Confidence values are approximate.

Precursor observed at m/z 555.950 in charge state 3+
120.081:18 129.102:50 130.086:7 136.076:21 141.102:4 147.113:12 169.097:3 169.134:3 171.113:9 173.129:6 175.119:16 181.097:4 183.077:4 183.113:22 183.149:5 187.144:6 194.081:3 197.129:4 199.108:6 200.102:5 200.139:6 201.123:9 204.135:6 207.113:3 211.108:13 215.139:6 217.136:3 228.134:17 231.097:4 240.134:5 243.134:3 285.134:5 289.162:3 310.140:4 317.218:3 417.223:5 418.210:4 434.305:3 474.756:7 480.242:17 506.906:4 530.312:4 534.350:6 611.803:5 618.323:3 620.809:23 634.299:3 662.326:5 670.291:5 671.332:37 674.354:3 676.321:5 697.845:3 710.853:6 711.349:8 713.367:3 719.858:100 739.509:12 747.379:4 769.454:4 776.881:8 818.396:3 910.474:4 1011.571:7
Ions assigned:
136.08  immonium Y
171.11  internal PT-28
175.12  y1
181.10  internal PT-18
187.14  internal LT-28
197.13  internal LT-18
199.11  internal PT
200.14  a2
211.11  b2-17
215.14  internal LT
228.13  b2
231.10  internal TE
418.21  y7^2
474.76  y8^2
480.24  y12^3
611.80  y10-18^2
620.81  y10^2
662.33  y11-18^2
671.33  y11^2
710.85  y12-18^2
711.35  y12-17^2
719.86  y12^2
776.88  y13^2
818.40  y7-17
Putative peptide: LNPTEYLTATAC[+57.0215]RR (confidence 99%)
Chemical formula: C70H116N22O23S; Calculated monoisotopic mass: 1664.8304 Da; Explained intensity: 56%; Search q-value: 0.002; Taxon: Nematostella vectensis; Residues whose order the peaks leave open: E5-Y6, T8-R13

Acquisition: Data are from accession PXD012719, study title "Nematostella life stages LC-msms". In terms of species, the sample is from Nematostella vectensis. The protein sample was treated with trypsin for digestion. Fragmentation by HCD; spectra measured on Q Exactive.